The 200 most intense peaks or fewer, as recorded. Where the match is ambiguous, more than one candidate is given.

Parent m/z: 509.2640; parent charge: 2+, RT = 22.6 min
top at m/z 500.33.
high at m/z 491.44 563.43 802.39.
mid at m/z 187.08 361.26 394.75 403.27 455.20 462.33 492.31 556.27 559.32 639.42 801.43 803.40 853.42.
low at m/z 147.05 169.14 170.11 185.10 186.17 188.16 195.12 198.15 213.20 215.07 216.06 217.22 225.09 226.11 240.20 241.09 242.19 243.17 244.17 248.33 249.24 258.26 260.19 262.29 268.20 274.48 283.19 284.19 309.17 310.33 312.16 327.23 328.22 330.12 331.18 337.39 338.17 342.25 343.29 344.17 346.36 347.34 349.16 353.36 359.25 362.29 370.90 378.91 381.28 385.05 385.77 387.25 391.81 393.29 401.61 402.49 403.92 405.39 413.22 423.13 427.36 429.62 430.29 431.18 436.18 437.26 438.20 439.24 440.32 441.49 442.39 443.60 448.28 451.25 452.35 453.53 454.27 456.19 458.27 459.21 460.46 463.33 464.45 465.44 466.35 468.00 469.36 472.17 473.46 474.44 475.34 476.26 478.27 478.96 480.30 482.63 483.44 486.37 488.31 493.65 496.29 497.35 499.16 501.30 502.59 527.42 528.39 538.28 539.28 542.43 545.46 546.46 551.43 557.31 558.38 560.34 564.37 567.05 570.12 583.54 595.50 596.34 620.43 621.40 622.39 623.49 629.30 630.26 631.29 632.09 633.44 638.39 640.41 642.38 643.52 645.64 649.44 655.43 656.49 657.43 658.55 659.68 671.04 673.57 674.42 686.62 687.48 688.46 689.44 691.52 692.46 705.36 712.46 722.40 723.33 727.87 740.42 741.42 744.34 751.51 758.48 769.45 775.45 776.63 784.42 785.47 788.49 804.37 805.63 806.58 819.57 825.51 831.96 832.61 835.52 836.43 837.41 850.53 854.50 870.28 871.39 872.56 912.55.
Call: [Gln->pyro-Glu]-QTNQTTTIK
Assignment confidence: firm
Precursor mass error: -0.4 ppm
Explained intensity: 51%
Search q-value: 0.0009
Measured neutral mass: 1016.513 Da
Ions assigned: y2 at 260.19, y3 at 361.26, y3 M+1 at 362.29, y7++ at 403.27, b4-NH3 at 438.20, b4-NH3 M+1 at 439.24, b4 at 455.20, b4 M+1 at 456.19, y4 at 462.33, y4 M+1 at 463.33, precursor-H2O++ at 500.33, b5 at 556.27, b5 M+1 at 557.31, y5 at 563.43, y5 M+1 at 564.37, b6-H2O at 639.42, b6-H2O M+1 at 640.41, y6 at 691.52, y6 M+1 at 692.46, b7-H2O at 740.42, b7-H2O M+1 at 741.42, b8-H2O at 853.42, b8 at 871.39, b8 M+1 at 872.56

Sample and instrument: The sample under study is from Clostridioides difficile 050-P50-2011. Sample conditions: material: cells (cytoplasmic proteome); genotype: wild type; treatment: low iron; dose: 0.2 µM iron; time: exponential growth phase; medium: Clostridium difficile minimal medium (CDMM). The proteins were cleaved with trypsin. Tandem mass spectra were obtained on LTQ Orbitrap Elite by means of CID fragmentation. Fragment masses are of low resolution, good to about 0.5 m/z.